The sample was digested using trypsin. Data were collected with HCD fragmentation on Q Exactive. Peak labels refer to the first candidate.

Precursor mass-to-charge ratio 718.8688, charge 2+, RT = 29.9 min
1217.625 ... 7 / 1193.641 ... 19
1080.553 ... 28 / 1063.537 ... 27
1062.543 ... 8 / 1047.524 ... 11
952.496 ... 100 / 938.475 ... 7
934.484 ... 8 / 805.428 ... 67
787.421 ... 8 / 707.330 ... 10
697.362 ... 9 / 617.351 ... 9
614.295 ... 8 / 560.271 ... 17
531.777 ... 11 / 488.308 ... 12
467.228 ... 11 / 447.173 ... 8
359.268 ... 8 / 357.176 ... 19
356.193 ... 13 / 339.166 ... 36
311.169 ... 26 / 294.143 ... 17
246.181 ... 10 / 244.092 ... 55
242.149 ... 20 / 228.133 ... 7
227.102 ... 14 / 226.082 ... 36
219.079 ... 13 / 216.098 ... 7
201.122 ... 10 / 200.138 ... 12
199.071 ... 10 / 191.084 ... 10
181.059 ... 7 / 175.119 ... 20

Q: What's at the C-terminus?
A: K, that is, lysine.

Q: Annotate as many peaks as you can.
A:
200.138	int. NL-28
216.098	a2
226.082	b2-18
228.133	int. NL
242.149	int. LQ
244.092	b2
246.181	y2
339.166	b3-18
356.193	int. NLQ
357.176	b3
359.268	y3
447.173	int. STEE
467.228	b4-18
488.308	y4
531.777	y9-18^2
614.295	b5-18
617.351	y5
787.421	y7-18
805.428	y7
934.484	y8-18
952.496	y8
1062.543	y9-18
1063.537	y9-17
1080.553	y9
1193.641	y10

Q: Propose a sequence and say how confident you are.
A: ENLQFSTEELVK, near certain, 99%

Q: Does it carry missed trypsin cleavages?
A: No missed sites.

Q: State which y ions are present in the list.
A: y2, y3, y4, y5, y7, y8, y9 and y10.